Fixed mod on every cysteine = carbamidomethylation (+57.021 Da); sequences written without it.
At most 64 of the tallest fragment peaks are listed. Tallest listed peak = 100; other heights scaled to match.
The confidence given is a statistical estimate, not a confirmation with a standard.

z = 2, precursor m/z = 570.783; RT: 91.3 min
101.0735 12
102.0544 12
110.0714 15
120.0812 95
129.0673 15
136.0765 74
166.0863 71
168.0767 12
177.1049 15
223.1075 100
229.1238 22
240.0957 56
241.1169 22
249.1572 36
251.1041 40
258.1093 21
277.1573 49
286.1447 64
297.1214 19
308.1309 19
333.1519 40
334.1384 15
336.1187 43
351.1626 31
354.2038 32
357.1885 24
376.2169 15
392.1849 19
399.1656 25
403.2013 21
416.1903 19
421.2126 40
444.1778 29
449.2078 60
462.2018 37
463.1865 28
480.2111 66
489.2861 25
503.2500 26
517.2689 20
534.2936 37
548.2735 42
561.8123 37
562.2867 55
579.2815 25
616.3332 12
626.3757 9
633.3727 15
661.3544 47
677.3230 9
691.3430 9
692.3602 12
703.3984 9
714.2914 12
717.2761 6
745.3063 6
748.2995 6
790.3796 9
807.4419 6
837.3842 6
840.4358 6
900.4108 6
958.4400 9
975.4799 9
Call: LGDYLVEQGF, 99%
Calculated mass: 1139.5499 Da
Matched intensity: 58%
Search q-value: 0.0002
Ions assigned: 223.1075 y2, 120.0812 imm(F), 136.0765 imm(Y), 166.0863 y1, 480.2111 y4, 286.1447 b3, 449.2078 b4, 240.0957 internal EQ-H2O, 562.2867 b5, 277.1573 internal YL, 661.3544 b6, 336.1187 internal GDY, 462.2018 y4-H2O, 534.2936 a5, 351.1626 y3, 463.1865 y4-NH3, 579.2815 y5, 258.1093 internal EQ, 392.1849 internal DYL, 334.1384 y3-NH3, 102.0544 imm(E), 692.3602 y6, 958.4400 b9-NH3, 975.4799 b9

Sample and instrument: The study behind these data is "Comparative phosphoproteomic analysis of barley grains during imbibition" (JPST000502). The sample: organism: Hordeum vulgare; strain: Golden Promise; material: embryo; extract: phosphopeptide enrichment (HAMMOC, titania). Cleaved with trypsin. These spectra were measured on TripleTOF 5600.